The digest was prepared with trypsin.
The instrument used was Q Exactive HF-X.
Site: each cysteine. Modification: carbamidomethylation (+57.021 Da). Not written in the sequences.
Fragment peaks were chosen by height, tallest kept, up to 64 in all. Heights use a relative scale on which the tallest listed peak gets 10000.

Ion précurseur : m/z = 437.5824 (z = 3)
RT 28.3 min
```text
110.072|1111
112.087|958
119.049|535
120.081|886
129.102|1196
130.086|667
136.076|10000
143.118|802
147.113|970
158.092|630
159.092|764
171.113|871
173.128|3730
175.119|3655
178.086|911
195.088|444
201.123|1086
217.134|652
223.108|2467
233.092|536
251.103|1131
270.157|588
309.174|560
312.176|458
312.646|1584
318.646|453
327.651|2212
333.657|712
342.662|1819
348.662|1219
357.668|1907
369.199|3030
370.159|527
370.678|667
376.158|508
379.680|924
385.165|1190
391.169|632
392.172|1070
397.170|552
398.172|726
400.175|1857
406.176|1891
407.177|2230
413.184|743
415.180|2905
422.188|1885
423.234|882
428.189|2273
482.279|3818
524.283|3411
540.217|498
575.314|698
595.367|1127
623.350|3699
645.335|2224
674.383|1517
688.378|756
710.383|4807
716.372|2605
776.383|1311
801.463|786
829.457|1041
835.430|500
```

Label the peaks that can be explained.
y1 (175.119), y2 (312.176), y3 (369.199), y5 (595.367), b5 (645.335), b6 (716.372), b7 (829.457), y1-17 (158.092), a6 (688.378), a7 (801.463), imm. H (110.072), imm. R-17 (112.087), imm. Y (136.076)

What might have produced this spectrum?
LRPDYALLGHR
Posterior probability: 99%
Lower-ranked matches: none

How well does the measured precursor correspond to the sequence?
The mass error is -0.1 ppm, as the calculated m/z is 437.5824.